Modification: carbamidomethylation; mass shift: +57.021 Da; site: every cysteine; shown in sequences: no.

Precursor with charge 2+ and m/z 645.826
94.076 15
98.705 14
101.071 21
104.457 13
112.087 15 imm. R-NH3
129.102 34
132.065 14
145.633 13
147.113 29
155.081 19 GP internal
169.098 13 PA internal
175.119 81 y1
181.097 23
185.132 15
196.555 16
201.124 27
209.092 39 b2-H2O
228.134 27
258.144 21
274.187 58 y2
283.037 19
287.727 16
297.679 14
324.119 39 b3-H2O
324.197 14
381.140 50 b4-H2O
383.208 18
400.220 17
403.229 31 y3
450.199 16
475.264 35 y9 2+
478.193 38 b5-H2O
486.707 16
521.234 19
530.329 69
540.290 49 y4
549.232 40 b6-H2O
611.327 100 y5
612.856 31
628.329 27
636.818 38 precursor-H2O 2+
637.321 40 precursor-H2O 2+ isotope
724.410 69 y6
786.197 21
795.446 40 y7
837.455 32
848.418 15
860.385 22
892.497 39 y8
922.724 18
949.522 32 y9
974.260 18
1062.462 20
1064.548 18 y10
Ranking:
- EPDGPALAHEVR (0.99)
Modifications: none
Formula: C55H87N17O19
Backbone bonds with an ion: 10 of 11
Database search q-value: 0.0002
Protein match: Methanethiol oxidase (SELENBP1, A0A671U4Y0)
Location: 437-448
Measured neutral mass: 1289.637 Da
Order not shown by the fragments: E1-P2

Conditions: The sample under study is from Sparus aurata. Enzymatic digestion was performed using trypsin. Mass spectrometer: Q Exactive.